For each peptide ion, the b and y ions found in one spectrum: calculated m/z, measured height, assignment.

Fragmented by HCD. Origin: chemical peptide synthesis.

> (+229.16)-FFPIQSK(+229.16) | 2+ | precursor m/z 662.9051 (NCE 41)
376.2757 27 y1
377.2386 100 b1
463.3078 35 y2
524.3070 49 b2
591.3663 38 y3
621.3598 8 b3
704.4504 10 y4
734.4438 9 b4
801.5032 55 y5
862.5024 6 b5
948.5716 18 y6

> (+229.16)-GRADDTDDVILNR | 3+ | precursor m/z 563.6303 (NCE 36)
175.1190 33 y1
222.1500 4 b2++
289.1619 10 y2
315.1821 84 b4++
372.6955 100 b5++
402.2459 20 y3
423.2194 5 b6++
480.7328 40 b7++
515.3300 32 y4
538.2463 94 b8++
587.7805 27 b9++
588.2806 40 y10++
614.3984 39 y5
644.3226 18 b10++
700.8646 4 b11++
729.4254 28 y6
744.3838 3 b5
757.8860 4 b12++
844.4523 11 y7
945.5000 22 y8
1060.5270 8 y9
1075.4854 8 b8
1174.5537 3 b9
1175.5538 5 y10

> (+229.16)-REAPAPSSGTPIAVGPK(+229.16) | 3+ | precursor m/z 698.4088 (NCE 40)
237.1679 10 y2++
258.1606 2 b2++
265.6786 3 y3++
293.6791 2 b3++
342.2055 4 b4++
376.2757 34 y1
377.7241 9 b5++
386.2713 6 b1
426.2505 7 b6++
469.7665 11 b7++
473.3285 55 y2
513.2825 10 b8++
515.3139 5 b2
530.3500 100 y3
541.7932 29 b9++
586.3510 5 b3
592.3171 34 b10++
629.4184 40 y4
640.8434 12 b11++
683.4038 9 b4
697.3855 13 b12++
700.4555 42 y5
732.9041 6 b13++
754.4409 16 b5
813.5396 8 y6
910.5923 14 y7
938.5257 3 b7
1025.5577 3 b8
1082.5792 8 b9
1183.6268 12 b10
1464.8008 1 b13

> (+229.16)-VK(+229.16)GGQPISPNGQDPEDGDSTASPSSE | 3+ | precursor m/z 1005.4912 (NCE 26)
148.0604 4 y1
235.0925 12 y2
322.1245 6 y3
343.7519 1 b2++
419.1772 100 y4
464.8026 19 b5++
506.2093 39 y5
569.8711 39 b7++
577.2464 4 y6
613.3871 28 b8++
686.4965 1 b2
718.9349 6 b10++
747.4457 3 b11++
765.3261 3 y8
811.4749 12 b12++
868.9884 39 b13++
928.5980 13 b5
982.0361 7 b15++
1039.5496 13 b16++
1125.5737 4 b18++
1138.7349 12 b7
1169.0898 4 b19++
1219.6136 4 b20++
1225.7668 12 b8
1278.4968 13 y13
1298.6482 14 b22++

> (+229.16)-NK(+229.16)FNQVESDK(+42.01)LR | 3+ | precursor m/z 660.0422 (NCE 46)
175.1190 97 y1
288.2030 14 y2
344.2131 36 b1
351.2392 22 b2++
424.7733 8 b3++
458.3085 100 y3
481.7948 40 b4++
545.8241 33 b5++
573.3355 13 y4
595.3583 5 b6++
659.8796 7 b7++
660.3675 31 y5
701.4710 5 b2
760.9091 5 b9++
789.4101 16 y6
888.4785 7 y7
962.5824 8 b4
1016.5371 5 y8
1130.5801 4 y9